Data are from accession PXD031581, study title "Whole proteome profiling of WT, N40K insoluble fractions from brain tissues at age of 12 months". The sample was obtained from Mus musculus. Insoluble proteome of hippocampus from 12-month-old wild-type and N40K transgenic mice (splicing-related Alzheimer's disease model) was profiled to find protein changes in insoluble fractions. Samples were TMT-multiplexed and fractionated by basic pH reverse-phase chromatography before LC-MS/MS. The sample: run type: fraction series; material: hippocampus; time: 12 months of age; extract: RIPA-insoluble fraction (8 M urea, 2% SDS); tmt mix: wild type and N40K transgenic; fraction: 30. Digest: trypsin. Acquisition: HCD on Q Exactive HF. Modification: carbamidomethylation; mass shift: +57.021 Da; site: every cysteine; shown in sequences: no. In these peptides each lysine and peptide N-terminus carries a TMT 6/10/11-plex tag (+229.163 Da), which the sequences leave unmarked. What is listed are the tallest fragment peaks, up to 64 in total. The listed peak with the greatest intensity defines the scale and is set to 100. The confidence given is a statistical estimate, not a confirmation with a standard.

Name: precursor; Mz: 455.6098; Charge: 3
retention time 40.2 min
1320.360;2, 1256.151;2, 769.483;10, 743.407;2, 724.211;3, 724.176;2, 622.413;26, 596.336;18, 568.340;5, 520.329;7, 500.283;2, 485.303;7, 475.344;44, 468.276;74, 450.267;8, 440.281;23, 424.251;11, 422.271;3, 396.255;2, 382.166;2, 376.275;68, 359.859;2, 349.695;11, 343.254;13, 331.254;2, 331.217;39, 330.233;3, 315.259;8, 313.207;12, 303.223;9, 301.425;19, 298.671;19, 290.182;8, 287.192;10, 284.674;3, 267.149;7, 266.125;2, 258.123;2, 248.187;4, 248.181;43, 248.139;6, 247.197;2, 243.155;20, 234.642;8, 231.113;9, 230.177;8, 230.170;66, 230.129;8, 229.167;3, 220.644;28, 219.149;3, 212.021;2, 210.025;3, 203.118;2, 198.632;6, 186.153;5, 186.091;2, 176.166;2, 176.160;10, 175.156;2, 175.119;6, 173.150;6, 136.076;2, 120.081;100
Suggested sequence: THQFFVK
Conf.: very high
PTMs: only the fixed ones; Calculated monoisotopic mass: 1363.8018 Da; Error: +4.2 ppm; Bonds covered: 6 of 6; Source protein: Serine/threonine-protein kinase MRCK alpha (Cdc42bpa, Q3UU96); Position in protein: 999-1005; Measured neutral mass: 1363.808 Da; Order taken from the database: none
Peak annotations: imm(F) at 120.081, cleaved tag at 230.170, b(2)++ at 234.642, int HQ at 266.125, b(3)++ at 298.671, a(1) at 303.223, b(1) at 331.217, y(1) at 376.275, a(2) at 440.281, b(2)-H2O at 450.267, b(2) at 468.276, y(2) at 475.344, a(3) at 568.340, b(3) at 596.336, y(3) at 622.413, b(4) at 743.407, y(4) at 769.483